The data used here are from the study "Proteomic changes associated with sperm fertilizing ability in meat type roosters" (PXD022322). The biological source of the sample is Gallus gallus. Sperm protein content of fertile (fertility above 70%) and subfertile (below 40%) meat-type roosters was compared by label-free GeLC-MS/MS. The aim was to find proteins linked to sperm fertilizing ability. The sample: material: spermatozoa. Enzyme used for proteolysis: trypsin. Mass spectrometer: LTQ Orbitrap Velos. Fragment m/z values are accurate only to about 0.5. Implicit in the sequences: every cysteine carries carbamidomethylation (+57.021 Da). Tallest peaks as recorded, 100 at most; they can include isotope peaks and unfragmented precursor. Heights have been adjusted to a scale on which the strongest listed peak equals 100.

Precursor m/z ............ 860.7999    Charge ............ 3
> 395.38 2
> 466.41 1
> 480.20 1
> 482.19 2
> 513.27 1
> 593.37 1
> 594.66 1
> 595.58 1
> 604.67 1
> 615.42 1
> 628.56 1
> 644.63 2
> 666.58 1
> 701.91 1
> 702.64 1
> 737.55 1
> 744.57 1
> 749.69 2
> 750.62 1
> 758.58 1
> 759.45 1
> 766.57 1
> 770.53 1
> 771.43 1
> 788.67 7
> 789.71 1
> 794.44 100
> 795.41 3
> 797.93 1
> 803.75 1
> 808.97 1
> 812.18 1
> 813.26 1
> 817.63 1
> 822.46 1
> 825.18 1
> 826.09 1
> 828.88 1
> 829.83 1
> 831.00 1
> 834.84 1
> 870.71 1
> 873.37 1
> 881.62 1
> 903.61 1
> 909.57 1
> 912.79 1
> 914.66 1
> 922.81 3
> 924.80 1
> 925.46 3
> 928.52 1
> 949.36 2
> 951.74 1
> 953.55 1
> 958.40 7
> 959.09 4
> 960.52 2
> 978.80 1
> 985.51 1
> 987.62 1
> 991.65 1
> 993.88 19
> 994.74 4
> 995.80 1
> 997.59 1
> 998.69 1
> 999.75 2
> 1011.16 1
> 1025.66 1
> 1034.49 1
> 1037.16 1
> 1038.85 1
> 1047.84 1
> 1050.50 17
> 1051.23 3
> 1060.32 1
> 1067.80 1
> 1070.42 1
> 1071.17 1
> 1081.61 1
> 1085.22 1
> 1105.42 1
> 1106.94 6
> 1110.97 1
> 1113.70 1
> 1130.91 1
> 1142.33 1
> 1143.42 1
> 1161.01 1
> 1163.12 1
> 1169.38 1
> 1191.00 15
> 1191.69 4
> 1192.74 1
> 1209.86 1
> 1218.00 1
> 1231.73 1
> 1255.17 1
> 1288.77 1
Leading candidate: AEPALIAAQEALDTLNKNNLTELK
Assignment confidence: highly likely
Mods: none
Calculated monoisotopic mass: 2579.3806 Da
Precursor mass error: -1.1 ppm
Intensity explained: 61%
Bonds covered: 7 of 23
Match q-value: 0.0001
Protein: Dynein axonemal heavy chain 17 (DNAH17, A0A8V1ALF6)
Taxon: Gallus gallus
Neutral mass: 2579.378 Da
Stretches of unproven order: A1-E2, P3-A4, Q9-D13, T14-K24
Ion assignments: y11++ (644.63), y14++ or y22+++ (794.44), y16++ (922.81), y17++ (958.40), y18++ (993.88), y19++ (1050.50), y20++ (1106.94), y22++ (1191.00)